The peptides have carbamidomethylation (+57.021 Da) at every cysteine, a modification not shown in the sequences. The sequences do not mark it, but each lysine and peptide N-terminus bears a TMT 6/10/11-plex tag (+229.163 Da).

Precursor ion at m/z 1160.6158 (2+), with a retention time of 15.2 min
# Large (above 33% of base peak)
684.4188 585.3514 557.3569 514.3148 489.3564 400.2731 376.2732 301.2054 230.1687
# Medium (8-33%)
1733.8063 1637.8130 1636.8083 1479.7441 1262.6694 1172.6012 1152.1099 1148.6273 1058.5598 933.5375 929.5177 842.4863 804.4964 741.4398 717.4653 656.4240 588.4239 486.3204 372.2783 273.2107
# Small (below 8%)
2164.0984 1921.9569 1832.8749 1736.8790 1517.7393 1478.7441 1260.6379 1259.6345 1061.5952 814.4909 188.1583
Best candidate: AVNAVGTSENSQESEVIK
Confidence in the match: very strong
Modifications: only the fixed ones; Elemental formula: C92[13C]8H168N24[15N]2O36; Explained intensity: 95%; Bonds covered: 17 of 17; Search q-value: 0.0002; Observed mass: 2319.217 Da; Stretches of unproven order: none
Marked peaks:
230.1687	tag ion
273.2107	a1
301.2054	b1
372.2783	a2
376.2732	y1
400.2731	b2
486.3204	a3
489.3564	y2
514.3148	b3
557.3569	a4
585.3514	b4
588.4239	y3
656.4240	a5
684.4188	b5
717.4653	y4
741.4398	b6
804.4964	y5
814.4909	a7
842.4863	b7
929.5177	b8
933.5375	y6
1058.5598	b9
1061.5952	y7
1148.6273	y8
1152.1099	parent-NH3 2+
1172.6012	b10
1259.6345	b11
1260.6379	b11 13C
1262.6694	y9
1478.7441	y11
1479.7441	y11 13C
1636.8083	y13
1637.8130	y13 13C

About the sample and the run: Digestion was done with trypsin. The spectra were recorded with HCD fragmentation.